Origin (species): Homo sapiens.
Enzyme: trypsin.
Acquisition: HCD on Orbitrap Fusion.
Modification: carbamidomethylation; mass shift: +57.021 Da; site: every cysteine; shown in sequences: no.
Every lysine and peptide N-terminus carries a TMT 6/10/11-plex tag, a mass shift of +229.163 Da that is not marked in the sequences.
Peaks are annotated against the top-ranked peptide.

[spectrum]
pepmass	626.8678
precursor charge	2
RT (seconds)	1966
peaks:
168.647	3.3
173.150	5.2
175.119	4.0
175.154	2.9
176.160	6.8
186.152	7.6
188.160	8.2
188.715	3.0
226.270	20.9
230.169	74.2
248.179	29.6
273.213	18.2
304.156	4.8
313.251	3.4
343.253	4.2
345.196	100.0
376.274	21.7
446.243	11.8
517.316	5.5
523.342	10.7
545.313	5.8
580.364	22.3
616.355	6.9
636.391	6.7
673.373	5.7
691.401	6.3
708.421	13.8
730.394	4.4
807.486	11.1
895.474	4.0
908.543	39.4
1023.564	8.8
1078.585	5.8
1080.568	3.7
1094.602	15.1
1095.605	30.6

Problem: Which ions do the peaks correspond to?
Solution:
376.274	y1
523.342	y2
580.364	y3
708.421	y4
807.486	y5
908.543	y6
345.196	b1
446.243	b2
545.313	b3
673.373	b4
730.394	b5
691.401	y4-NH3
517.316	a3
230.169	tag ion

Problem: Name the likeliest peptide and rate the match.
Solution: N[Deamidated]TVQGFK
Posterior probability: 0.99
Next best: -